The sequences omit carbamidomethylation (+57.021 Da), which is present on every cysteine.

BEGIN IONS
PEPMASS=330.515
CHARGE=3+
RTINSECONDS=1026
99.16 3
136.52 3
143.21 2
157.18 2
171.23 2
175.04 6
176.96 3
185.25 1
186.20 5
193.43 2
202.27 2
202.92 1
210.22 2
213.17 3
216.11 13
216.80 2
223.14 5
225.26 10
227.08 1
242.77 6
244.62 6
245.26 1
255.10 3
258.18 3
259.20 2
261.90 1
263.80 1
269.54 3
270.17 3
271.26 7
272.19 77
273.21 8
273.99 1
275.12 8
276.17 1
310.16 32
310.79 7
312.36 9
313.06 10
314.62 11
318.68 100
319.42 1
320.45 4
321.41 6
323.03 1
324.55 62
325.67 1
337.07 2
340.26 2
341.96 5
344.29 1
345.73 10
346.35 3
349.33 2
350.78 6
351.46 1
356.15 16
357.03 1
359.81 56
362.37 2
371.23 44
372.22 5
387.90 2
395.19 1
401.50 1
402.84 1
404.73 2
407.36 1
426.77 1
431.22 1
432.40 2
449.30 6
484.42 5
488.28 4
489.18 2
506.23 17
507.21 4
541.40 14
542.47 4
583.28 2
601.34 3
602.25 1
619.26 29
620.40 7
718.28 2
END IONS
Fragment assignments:
324.55,parent-H2O^3+
371.23,b3
310.16,y5^2+
619.26,y5
541.40,b5
225.26,b2-NH3 or y3^2+
312.36,y2
620.40,y5 13C
175.04,y1
449.30,y3
372.22,b3 13C
542.47,b5 13C
Best match: LQEGIHHR [60%] or LQEIGHHR [15%]
Two adjacent residues could be the other way round.

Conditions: Species: Arabidopsis thaliana. Sample conditions: material: recombinant phototropin2 protein. Digest: trypsin. Data were collected with CID fragmentation on LTQ Orbitrap. Fragment tolerance: 0.5 m/z.